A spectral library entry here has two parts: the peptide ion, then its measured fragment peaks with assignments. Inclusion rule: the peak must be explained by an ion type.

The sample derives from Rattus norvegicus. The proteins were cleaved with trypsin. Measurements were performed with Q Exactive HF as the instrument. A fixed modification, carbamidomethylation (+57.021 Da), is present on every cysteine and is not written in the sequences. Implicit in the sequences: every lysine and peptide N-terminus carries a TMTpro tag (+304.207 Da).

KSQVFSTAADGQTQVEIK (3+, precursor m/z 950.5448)
230.1133[93] internal QT
305.2142[114] intact tag
451.3197[810] y1
564.4037[548] y2
675.4368[117] y3-H2O
693.4481[831] y3
737.5161[145] b1
792.5148[596] y4
903.5479[141] y5-NH3
920.5734[269] y5
924.6125[66] a3
952.6067[326] b3
1021.6205[392] y6
1023.6806[161] a4
1051.6749[533] b4
1198.7437[620] b5
1206.6998[274] y8
1267.7668[91] b6-H2O
1285.7769[454] b6
1321.7300[156] y9
1358.8287[115] a7
1368.8134[368] b7-H2O
1386.8237[469] b7
1392.7659[119] y10
1429.8672[92] a8
1439.8500[250] b8-H2O
1457.8602[596] b8
1463.8063[67] y11
1528.8979[546] b9
1643.9233[1000] b10
1651.8820[65] y13
1801.0117[203] a12
1829.0037[448] b12
1912.0391[223] b13-H2O
2268.2051[63] b16-H2O
Probability: 0.99

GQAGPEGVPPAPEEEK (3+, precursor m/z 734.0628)
169.0971[22] internal PA
195.1128[50] internal PP
199.1077[54] internal PE-CO
227.1026[106] internal PE
266.1500[111] internal PPA
284.1241[85] internal GPE
305.2145[50] intact tag
362.2358[22] b1
451.3200[217] y1
490.2946[87] b2
561.3315[114] b3
580.3629[56] y2
618.3532[313] b4
709.4060[88] y3
816.4535[23] a6
838.4465[48] y4
844.4484[128] b6
901.4699[412] b7
935.5006[403] y5
972.5443[162] a8
1000.5384[310] b8
1006.5377[89] y6
1103.5914[129] y7
1182.6357[17] y8-H2O
1200.6434[1000] y8
Probability: 0.99

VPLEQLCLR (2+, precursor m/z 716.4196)
158.0924[23] y1-NH3
175.1189[108] y1
271.1758[20] y2-NH3
288.2030[25] y2
305.2145[153] intact tag
340.1865[45] internal PLE
376.2880[220] a1
404.2829[452] b1
431.2070[30] y3-NH3
448.2338[24] y3
468.2453[66] internal PLEQ
561.3175[25] y4
581.3286[43] internal PLEQL
614.4198[50] b3
689.3765[138] y5
741.3602[30] internal PLEQLC
743.4626[74] b4
818.4187[50] y6
871.5222[64] b5
931.5028[31] y7
984.6064[30] b6
1011.5291[98] y8-NH3
1028.5559[964] y8
1144.6353[20] b7
1431.8326[1000] parent
Probability: 0.99